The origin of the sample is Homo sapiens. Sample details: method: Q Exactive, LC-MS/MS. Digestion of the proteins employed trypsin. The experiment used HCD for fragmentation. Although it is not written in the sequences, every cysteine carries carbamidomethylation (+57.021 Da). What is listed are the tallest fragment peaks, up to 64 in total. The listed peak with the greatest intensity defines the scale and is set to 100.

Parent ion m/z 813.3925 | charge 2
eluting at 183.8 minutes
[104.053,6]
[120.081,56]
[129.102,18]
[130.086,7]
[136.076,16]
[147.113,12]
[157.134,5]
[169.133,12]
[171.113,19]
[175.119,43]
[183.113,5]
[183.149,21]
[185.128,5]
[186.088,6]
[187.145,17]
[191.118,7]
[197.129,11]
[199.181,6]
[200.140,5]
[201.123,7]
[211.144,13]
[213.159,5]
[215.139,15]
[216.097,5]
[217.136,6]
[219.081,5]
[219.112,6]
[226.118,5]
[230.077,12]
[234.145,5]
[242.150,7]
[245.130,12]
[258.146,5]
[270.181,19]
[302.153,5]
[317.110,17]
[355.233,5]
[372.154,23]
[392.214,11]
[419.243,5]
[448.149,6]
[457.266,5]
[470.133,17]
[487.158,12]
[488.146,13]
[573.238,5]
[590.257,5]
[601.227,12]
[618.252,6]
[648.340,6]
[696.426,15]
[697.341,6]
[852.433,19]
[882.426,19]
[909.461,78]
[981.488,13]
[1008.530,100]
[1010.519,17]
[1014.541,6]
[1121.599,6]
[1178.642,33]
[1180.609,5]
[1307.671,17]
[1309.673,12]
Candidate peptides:
1) SN[+0.9840]NMGIVGGFTQMIR [medium]
2) SNN[+0.9840]MGIVGGFTQMIR [very low]
The site of the modification is ambiguous.
Observed mass: 1624.770 Da
Ion assignments (top candidate): 175.119 y1, 419.243 y3, 648.340 y5, 852.433 y7, 909.461 y8, 1008.530 y9, 1121.599 y10, 1178.642 y11, 1309.673 y12, 317.110 b3, 448.149 b4, 618.252 b6, 487.158 b5-H2O, 488.146 b5-NH3, 601.227 b6-NH3, 590.257 a6, 171.113 int GI, 213.159 int IV, 217.136 int MI-CO, 230.077 int N[+0.9840]N, 245.130 int MI, 270.181 int GIV, 302.153 int MGI, 104.053 imm. M, 120.081 imm. F